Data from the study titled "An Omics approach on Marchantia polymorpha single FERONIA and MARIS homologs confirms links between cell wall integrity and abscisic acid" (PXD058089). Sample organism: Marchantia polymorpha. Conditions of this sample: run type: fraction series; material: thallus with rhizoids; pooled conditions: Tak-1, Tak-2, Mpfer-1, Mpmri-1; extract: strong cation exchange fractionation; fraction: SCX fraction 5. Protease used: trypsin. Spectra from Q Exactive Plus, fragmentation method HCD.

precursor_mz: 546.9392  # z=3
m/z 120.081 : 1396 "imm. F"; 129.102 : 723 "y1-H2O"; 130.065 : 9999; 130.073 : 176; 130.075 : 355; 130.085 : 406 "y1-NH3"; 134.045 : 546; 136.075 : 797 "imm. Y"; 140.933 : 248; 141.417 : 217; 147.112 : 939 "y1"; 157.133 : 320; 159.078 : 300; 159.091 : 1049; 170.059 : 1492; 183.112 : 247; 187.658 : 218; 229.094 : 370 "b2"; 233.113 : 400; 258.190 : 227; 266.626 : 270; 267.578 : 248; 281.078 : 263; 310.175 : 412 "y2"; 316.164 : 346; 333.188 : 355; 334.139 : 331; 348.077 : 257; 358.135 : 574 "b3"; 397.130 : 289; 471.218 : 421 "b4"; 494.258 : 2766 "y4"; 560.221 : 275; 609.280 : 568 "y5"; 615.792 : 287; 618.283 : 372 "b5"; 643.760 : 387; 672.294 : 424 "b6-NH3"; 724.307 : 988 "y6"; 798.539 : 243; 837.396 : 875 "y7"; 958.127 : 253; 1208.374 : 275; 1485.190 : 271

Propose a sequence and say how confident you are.
NNEIFAILDDPSYK
Confidence in the match: 99%

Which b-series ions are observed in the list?
b2, b3, b4 and b5.

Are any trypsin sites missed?
The peptide contains none.

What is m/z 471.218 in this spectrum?
For m/z 471.218, the assignment is b4: the first 4 residues (NNEI), charge 1+.